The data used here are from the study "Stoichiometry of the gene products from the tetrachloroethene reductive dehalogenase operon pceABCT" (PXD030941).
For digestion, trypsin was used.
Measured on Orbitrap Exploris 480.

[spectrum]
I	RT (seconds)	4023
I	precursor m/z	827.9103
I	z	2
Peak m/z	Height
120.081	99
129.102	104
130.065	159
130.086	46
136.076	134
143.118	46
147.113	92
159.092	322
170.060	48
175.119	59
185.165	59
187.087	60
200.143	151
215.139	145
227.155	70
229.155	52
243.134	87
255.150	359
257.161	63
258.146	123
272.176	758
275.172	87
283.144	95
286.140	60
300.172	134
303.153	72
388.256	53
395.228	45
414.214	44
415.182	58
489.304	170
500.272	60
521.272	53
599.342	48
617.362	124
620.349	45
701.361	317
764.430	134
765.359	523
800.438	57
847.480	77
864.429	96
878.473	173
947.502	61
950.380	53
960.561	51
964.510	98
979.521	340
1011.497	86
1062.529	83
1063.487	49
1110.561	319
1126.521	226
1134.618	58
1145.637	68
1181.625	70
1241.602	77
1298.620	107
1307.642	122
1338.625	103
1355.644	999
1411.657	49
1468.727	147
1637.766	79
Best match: WLGGMMTNFQTIQK
Confidence: 99%
Lower-ranked matches: none in contention
Mods: none
Intensity explained: 54%
Bond coverage: 13 of 13
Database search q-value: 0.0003
Stretches of unproven order: none
Peaks accounted for: 120.08 (Imm-F) | 129.10 (y1-H2O) | 130.09 (y1-NH3) | 147.11 (y1) | 159.09 (Imm-W) | 215.14 (internal-TI) | 257.16 (y2-H2O) | 258.15 (y2-NH3) | 272.18 (a2) | 275.17 (y2) | 300.17 (b2) | 388.26 (y3) | 414.21 (b4) | 489.30 (y4) | 617.36 (y5) | 764.43 (y6) | 878.47 (y7) | 979.52 (y8) | 1110.56 (y9) | 1241.60 (y10) | 1298.62 (y11) | 1338.63 (y12-NH3) | 1355.64 (y12) | 1468.73 (y13)
Another precursor seems to contribute: LEDGIDFVPM[Oxidation]SWTK (2+), giving 243.13 (b2) | 415.18 (b4) | 521.27 (y4) | 765.36 (y6) | 864.43 (y7) | 1011.50 (y8) | 1126.52 (y9) | 1411.66 (y12)